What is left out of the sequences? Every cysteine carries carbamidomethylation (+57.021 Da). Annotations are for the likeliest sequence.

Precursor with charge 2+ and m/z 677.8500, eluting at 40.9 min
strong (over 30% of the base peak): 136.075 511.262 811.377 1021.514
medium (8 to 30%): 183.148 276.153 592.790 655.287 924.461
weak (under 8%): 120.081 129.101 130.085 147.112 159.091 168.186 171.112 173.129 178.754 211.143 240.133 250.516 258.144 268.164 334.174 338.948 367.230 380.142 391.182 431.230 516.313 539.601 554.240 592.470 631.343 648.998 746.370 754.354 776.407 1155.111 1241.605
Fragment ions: 147.112 y1 +K, 276.153 y2 +E, 391.182 y3 +D, 554.240 y4 +Y, 655.287 y5 +T, 754.354 y6 +V, 811.377 y7 +G, 924.461 y8 +L, 1021.514 y9 +P, 511.262 y9(2+), 592.790 y10(2+) +Y, 1241.605 y11 +G, 171.112 b2 +LG, 334.174 b3 +Y, 431.230 b4 +P, 129.101 y1-18, 130.085 y1-17, 258.144 y2-18, 183.148 PL-28 internal, 211.143 PL internal, 268.164 PLG internal, 367.230 PLGV internal, 380.142 TYD internal, 631.343 PLGVTY internal, 136.075 immonium Y
Proposed sequence: LGYPLGVTYDEK 0.99
Modifications: none | Chemical formula: C63H95N13O20 | Error: +2.8 ppm | Cleavages seen: 11 of 11 | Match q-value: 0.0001 | Protein: RING-type domain-containing protein (CELE_R74.8, O45722) | Residues: 204-215 | Observed mass: 1353.685 Da | Order not fixed by the main ion series: none

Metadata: Origin (species): Caenorhabditis elegans. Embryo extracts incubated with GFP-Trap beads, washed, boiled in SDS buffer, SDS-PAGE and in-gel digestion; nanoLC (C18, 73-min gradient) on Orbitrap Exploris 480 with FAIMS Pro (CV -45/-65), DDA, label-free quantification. Proteins were digested with trypsin. Data were collected with HCD fragmentation on Orbitrap Exploris 480.